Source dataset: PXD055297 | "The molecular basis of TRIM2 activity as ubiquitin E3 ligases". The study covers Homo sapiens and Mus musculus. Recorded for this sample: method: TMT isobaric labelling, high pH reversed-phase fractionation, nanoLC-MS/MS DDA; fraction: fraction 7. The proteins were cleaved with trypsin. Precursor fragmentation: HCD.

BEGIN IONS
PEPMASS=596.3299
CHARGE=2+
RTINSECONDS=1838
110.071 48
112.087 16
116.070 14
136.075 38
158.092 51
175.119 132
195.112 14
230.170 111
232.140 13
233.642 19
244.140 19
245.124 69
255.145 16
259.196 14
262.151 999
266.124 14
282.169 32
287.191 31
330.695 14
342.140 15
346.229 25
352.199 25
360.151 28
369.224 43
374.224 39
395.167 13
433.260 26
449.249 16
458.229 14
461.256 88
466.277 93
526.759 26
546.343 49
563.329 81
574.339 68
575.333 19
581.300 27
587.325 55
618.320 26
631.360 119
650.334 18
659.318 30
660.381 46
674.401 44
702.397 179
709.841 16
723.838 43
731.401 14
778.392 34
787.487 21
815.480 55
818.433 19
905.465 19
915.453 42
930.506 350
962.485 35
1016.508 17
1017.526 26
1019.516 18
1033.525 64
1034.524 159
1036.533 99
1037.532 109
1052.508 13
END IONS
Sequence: (+229.16)-GSSIGAIDSR
ID confidence: 99%
Mods: a TMT 6/10/11-plex tag on the N-terminus; Calculated monoisotopic mass: 1190.6458 Da; Precursor error: -0.5 ppm; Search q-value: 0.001; Organism: Mus musculus; Cleavage: one end was not made by the enzyme; Order not fixed by the main ion series: none
Assigned peaks: imm. R-NH3 = 112.087, y1-NH3 = 158.092, y1 = 175.119, whole tag = 230.170, y2-H2O = 244.140, y2-NH3 = 245.124, a1 = 259.196, y2 = 262.151, b1 = 287.191, a2 = 346.229, y3-NH3 = 360.151, b2 = 374.224, a3 = 433.260, b3 = 461.256, a4 = 546.343, b4 = 574.339, precursor-H2O++ = 587.325, y6 = 618.320, b5 = 631.360, a6 = 674.401, b6 = 702.397, y7 = 731.401, a7 = 787.487, b7 = 815.480, y8 = 818.433, y9 = 905.465, b8 = 930.506